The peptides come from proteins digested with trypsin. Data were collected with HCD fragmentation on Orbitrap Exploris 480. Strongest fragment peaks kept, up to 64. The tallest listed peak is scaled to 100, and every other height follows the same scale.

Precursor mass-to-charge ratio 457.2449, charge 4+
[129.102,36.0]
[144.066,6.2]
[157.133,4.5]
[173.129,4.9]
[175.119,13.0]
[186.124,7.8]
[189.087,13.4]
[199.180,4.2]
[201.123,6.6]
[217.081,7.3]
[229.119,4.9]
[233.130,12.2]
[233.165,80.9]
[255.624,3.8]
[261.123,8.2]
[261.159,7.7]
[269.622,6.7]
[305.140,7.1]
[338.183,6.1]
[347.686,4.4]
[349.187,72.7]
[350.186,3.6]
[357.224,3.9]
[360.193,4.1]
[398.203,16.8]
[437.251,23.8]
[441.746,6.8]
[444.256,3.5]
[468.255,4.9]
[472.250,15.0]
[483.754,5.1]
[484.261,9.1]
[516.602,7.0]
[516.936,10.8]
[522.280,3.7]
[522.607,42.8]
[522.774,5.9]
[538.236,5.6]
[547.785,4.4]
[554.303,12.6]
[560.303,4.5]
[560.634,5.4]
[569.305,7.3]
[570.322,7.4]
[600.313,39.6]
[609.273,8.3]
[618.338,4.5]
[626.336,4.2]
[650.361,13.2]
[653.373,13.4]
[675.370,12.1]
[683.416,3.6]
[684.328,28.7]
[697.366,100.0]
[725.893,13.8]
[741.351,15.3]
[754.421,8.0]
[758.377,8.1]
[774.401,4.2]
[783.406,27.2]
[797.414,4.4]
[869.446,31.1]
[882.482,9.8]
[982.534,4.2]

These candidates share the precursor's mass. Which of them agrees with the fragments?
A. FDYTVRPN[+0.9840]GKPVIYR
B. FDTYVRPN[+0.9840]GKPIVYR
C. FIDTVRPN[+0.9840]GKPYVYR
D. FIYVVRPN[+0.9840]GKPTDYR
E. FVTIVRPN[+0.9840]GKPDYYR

The answer is C. Matched b and y ions stand at 3 for A, 4 for B, 16 for C, 7 for D and 3 for E.

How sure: fairly high, 95%
Assignments:
175.119 → y1 +R
338.183 → y2 +Y
437.251 → y3 +V
600.313 → y4 +Y
697.366 → y5 +P
349.187 → y5²⁺
882.482 → y7 +GK
441.746 → y7²⁺
547.785 → y9²⁺ +PN[+0.9840]
675.370 → y11²⁺ +VR
725.893 → y12²⁺ +T
484.261 → y12³⁺
783.406 → y13²⁺ +D
522.607 → y13³⁺
560.303 → y14³⁺ +I
261.159 → b2 +FI
774.401 → y13-H2O²⁺
233.165 → a2
173.129 → int(TV-CO)
186.124 → int(GK)
189.087 → int(DT-CO)
201.123 → int(TV)
217.081 → int(DT)
229.119 → int(ID)
233.130 → int(PY-CO)
261.123 → int(PY)
357.224 → int(TVR)
360.193 → int(PYV)
398.203 → int(PN[+0.9840]GK)
468.255 → int(VRPN[+0.9840])
472.250 → int(DTVR)
560.634 → y14³⁺ M+1